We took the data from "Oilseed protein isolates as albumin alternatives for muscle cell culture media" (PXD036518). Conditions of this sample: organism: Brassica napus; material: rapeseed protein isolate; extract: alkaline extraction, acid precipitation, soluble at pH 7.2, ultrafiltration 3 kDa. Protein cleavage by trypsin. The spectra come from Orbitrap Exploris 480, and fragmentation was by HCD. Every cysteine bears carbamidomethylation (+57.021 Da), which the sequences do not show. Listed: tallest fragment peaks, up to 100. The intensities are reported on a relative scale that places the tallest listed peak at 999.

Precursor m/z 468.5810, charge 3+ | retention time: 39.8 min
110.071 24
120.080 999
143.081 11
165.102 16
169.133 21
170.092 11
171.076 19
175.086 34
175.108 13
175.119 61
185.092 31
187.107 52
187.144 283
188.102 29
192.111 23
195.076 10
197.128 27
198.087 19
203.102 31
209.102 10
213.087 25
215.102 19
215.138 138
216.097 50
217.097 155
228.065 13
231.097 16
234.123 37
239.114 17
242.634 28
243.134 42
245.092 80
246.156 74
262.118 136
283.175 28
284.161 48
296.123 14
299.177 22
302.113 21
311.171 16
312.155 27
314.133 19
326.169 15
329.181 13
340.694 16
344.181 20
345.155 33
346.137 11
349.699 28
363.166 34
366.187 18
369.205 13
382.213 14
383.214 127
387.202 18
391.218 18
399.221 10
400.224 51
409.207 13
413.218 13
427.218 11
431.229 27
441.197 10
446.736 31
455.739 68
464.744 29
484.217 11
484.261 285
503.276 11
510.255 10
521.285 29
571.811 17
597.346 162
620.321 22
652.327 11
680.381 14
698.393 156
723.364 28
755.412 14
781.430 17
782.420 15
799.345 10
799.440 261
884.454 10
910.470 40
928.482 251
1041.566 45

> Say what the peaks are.
- 110.071: Imm-H
- 120.080: Imm-F
- 175.108: int(TT-CO)
- 175.119: y1
- 185.092: int(TT-H2O)
- 187.144: int(TL-CO)
- 188.102: int(NT-CO)
- 192.111: y3++
- 197.128: int(TL-H2O)
- 198.087: int(NT-H2O)
- 203.102: int(TT)
- 209.102: int(HA)
- 213.087: int(ET-H2O)
- 215.138: int(TL)
- 216.097: int(NT)
- 231.097: int(ET)
- 234.123: a2
- 239.114: int(TH)
- 242.634: y4++
- 243.134: int(LE)
- 245.092: b2-NH3
- 246.156: y2
- 262.118: b2
- 299.177: y5++
- 311.171: int(NTL-H2O)
- 326.169: int(TLE-H2O)
- 329.181: int(NTL)
- 340.694: y6-H2O++
- 344.181: int(TLE)
- 345.155: b3-H2O
- 346.137: b3-NH3
- 349.699: y6++
- 363.166: b3
- 366.187: y3-NH3
- 383.214: y3
- 391.218: y7-H2O++
- 400.224: y7++
- 455.739: y8-H2O++
- 464.744: y8++
- 484.261: y4
- 521.285: y9++
- 571.811: y10++
- 597.346: y5
- 620.321: y11-NH3++
- 680.381: y6-H2O
- 698.393: y6
- 781.430: y7-H2O
- 782.420: y7-NH3
- 799.440: y7
- 910.470: y8-H2O
- 928.482: y8
- 1041.566: y9

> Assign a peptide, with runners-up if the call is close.
* FNTLETTLTHAR, probability 99%

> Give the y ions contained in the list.
y1, y2, y3, y4, y5, y6, y7, y8, y9 and y10.

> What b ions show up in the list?
b2 and b3.

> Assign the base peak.
The peak at m/z 120.080 is assigned to Imm-F, which represents the immonium ion of phenylalanine.